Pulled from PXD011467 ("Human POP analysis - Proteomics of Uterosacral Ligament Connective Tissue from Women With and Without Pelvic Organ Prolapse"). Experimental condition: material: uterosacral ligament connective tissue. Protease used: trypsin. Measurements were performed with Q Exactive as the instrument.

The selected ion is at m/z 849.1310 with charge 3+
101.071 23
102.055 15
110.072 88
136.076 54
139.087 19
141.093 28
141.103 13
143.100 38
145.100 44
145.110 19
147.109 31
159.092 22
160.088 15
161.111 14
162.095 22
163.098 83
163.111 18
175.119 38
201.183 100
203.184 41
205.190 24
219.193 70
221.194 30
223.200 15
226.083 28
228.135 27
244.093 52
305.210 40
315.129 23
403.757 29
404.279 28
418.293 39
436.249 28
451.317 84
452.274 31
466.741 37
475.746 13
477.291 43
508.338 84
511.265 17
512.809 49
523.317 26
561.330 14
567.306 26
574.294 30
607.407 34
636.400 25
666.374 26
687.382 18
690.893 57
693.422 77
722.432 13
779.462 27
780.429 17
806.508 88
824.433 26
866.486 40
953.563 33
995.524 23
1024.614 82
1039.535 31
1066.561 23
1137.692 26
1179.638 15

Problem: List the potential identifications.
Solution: [iTRAQ8plex]-FALGIFAINEAVESGDVGK[iTRAQ8plex] (90%)

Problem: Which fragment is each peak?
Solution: 806.508 = b5, 508.338 = y2, 451.317 = y1, 1024.614 = b7, 693.422 = b4, 305.210 = whole tag, 866.486 = y6, 607.407 = y3, 779.462 = y5, 523.317 = b2, 1137.692 = b8, 636.400 = b3, 995.524 = y7, 315.129 = internal NEA, 102.055 = E immonium, 722.432 = y4